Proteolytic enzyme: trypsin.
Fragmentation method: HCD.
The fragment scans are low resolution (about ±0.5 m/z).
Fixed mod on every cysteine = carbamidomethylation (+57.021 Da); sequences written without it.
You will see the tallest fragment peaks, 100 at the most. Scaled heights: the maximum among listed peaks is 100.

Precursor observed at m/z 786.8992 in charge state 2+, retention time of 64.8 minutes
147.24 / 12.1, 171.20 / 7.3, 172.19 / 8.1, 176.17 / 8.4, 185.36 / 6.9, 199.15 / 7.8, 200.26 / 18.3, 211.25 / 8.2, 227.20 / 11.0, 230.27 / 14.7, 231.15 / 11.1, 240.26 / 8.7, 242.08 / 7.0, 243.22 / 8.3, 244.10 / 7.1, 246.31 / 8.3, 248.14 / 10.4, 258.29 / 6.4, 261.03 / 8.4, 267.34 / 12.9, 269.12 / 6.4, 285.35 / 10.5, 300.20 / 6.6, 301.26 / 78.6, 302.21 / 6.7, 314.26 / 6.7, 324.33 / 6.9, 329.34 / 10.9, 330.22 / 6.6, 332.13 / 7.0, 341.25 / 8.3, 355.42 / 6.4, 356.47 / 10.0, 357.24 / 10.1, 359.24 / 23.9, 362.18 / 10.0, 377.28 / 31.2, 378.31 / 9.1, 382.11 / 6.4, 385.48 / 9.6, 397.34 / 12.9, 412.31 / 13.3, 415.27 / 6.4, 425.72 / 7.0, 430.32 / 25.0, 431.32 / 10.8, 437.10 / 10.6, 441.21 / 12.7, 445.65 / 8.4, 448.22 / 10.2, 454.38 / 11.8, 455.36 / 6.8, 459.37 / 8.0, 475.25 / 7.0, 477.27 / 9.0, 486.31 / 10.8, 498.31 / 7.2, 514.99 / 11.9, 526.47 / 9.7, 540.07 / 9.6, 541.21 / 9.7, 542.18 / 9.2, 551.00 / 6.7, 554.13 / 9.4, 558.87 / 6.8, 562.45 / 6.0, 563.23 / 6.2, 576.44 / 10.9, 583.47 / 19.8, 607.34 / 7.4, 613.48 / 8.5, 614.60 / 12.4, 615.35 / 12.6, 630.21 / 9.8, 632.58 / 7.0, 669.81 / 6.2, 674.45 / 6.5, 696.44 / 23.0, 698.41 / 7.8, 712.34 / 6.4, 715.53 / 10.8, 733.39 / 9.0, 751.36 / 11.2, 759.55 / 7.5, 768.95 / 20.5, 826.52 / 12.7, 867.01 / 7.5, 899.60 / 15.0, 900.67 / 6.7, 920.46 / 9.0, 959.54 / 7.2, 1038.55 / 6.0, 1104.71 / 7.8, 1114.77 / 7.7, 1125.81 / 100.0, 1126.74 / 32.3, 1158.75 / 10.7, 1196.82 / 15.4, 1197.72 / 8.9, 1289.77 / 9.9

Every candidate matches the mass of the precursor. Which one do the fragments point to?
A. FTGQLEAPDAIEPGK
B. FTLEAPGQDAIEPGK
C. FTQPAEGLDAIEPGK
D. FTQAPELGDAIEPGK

D.

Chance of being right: 0.99
Ions assigned:
| m/z | ion |
|---|---|
| 147.24 | y1 |
| 301.26 | y3 |
| 614.60 | y6 |
| 899.60 | y9 |
| 514.99 | y10²⁺ |
| 1125.81 | y11 |
| 1196.82 | y12 |
| 377.28 | b3 |
| 448.22 | b4 |
| 674.45 | b6 |
| 959.54 | b9 |
| 412.31 | y4-H2O |
| 359.24 | b3-H2O |
| 826.52 | b8-H2O |
| 759.55 | a7 |
| 430.32 | y4 or b4-H2O |
| 378.31 | b3 M+1 |
| 900.67 | y9 M+1 |
| 1126.74 | y11 M+1 |
| 1197.72 | y12 M+1 |